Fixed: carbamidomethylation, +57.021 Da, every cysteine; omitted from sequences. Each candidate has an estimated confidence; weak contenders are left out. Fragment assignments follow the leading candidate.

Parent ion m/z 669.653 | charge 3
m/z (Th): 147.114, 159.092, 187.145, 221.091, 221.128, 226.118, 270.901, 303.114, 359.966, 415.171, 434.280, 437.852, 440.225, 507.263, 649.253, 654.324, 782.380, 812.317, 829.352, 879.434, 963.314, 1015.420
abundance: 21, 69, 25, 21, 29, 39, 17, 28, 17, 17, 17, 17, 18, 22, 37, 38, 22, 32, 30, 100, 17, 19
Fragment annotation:
m/z 879.434: y7
m/z 159.092: imm. W
m/z 226.118: internal PQ
m/z 654.324: y5
m/z 649.253: b6-17
m/z 812.317: b7-17
m/z 829.352: b7
m/z 507.263: y4
m/z 782.380: y6
m/z 147.114: y1
m/z 1015.420: b8
m/z 440.225: y7^2+
m/z 415.171: b7^2+
Peptide matches:
1. QDDGHIYWIPQFSCIK (fairly confident)
Modified residues: only the fixed ones; Molecular formula: C92H131N23O26S; Calculated monoisotopic mass: 2005.9356 Da; Intensity explained: 71%; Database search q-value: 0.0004; Neutral mass: 2005.937 Da; Order not shown by the fragments: Q1-Y7, S13-I15

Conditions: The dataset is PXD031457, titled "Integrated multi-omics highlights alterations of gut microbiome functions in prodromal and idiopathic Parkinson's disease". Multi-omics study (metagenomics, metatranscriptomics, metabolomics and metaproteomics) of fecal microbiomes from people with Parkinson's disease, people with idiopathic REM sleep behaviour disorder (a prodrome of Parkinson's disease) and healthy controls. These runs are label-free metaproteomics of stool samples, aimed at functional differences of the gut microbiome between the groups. Recorded for this sample: organism: human gut metagenome; material: feces. Protease for the digest: trypsin. Mass spectrometer used: Q Exactive HF.